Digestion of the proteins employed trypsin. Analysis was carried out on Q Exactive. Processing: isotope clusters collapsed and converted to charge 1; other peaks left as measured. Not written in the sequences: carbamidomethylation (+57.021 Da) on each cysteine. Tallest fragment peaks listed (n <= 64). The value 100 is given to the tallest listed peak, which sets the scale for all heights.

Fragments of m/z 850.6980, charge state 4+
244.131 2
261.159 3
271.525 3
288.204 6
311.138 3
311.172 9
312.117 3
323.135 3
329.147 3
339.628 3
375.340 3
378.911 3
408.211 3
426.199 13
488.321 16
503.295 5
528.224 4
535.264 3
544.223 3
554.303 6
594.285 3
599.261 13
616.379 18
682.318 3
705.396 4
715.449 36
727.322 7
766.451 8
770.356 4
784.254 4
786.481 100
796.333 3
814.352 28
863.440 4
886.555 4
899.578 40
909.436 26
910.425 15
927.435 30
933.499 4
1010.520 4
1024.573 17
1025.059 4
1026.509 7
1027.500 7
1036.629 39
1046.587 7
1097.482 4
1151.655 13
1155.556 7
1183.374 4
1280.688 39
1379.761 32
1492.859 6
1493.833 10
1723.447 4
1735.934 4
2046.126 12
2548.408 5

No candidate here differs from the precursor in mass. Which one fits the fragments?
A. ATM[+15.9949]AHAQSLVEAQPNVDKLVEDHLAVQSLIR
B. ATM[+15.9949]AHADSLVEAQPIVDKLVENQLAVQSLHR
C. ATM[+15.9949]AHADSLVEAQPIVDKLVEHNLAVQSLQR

A.

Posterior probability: 0.98
Labelled peaks:
y7	786.481
y8	899.578
y9	1036.629
y11	1280.688
y6	715.449
y12	1379.761
b9	927.435
b8	814.352
b9-H2O	909.436
y5	616.379
y4	488.321
b9-NH3	910.425
y10	1151.655
internal-EAQP	426.199
b6	599.261
y18	2046.126
internal-PNV	311.172
b11	1155.556
b7	727.322
b10	1026.509
y13	1492.859
y2	288.204
b9-CH4SO	863.440
b5	528.224
b6-CH4SO	535.264
b8-H2O	796.333
internal-EAQ	329.147
internal-EAQ-H2O	311.138
internal-DK	244.131